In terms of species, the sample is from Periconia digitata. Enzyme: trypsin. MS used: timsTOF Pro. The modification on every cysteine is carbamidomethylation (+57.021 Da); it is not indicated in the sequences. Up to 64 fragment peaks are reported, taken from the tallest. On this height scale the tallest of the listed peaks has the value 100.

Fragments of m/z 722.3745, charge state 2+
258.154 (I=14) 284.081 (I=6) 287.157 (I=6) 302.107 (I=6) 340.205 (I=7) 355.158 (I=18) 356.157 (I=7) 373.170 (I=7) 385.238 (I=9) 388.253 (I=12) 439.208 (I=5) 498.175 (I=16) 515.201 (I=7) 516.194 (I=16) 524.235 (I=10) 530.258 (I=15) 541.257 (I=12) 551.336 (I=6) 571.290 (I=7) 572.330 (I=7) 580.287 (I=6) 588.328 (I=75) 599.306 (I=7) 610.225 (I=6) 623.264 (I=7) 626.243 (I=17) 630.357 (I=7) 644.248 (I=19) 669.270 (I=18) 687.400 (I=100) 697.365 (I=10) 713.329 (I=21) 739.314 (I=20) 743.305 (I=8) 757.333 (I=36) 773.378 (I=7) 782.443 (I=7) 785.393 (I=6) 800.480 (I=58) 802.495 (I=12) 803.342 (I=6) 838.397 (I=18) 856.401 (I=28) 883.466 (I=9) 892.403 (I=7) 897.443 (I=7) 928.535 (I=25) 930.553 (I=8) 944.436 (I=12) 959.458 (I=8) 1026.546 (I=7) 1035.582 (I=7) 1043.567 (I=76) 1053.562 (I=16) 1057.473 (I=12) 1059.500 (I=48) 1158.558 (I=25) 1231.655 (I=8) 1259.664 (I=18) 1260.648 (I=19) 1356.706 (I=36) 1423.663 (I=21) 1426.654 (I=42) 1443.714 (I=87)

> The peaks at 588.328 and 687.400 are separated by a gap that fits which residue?
The peaks are 99.072 apart, matching valine (V) with residue mass 99.068.

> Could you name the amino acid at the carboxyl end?
That is lysine (K).

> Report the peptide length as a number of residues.
13 residues long.

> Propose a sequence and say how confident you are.
1. EGDVDQIVAEIQK, probability 90%

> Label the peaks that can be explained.
y3 at 388.253 | y5 at 588.328 | y6 at 687.400 | y7 at 800.480 | y8 at 928.535 | y9 at 1043.567 | b5 at 516.194 | b6 at 644.248 | b7 at 757.333 | b8 at 856.401 | y9-NH3 at 1026.546 | b5-H2O at 498.175 | b6-H2O at 626.243 | b7-H2O at 739.314 | b8-H2O at 838.397

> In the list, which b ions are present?
b5, b6, b7 and b8.

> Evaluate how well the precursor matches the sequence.
Calc. m/z 722.3699, error +6.3 ppm.

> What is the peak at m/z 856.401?
Assignment for m/z 856.401: b8, i.e. the first 8 residues (EGDVDQIV), charge 1+.